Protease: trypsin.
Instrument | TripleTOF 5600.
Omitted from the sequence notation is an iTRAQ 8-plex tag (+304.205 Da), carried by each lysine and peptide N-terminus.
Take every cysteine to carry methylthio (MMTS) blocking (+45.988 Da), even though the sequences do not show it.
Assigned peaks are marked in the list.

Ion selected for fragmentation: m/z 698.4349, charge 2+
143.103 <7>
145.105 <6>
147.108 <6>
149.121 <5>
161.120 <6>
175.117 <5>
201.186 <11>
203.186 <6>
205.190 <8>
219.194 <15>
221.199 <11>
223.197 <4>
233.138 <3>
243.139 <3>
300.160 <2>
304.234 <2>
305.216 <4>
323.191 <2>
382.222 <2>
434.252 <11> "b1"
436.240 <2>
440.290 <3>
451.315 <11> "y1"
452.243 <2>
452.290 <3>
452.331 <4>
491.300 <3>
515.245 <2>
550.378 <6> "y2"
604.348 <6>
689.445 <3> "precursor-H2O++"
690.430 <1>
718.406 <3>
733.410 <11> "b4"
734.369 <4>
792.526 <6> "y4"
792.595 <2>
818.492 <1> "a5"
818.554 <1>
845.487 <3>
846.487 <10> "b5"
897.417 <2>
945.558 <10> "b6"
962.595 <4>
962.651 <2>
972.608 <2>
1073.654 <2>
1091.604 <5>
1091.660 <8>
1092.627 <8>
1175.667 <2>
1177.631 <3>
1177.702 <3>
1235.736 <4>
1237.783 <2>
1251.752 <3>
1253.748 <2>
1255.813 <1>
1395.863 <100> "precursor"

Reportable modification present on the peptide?
No modification to report.

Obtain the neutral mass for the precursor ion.
1394.855 Da, obtained as 2 × (m/z − 1.00728).

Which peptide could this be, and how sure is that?
EGLEIVK
P(correct): 90%

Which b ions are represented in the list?
b1, b4, b5 and b6.

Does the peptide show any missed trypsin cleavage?
No site was missed.

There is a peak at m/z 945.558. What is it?
For m/z 945.558, the assignment is b6: the first 6 residues (EGLEIV), charge 1+.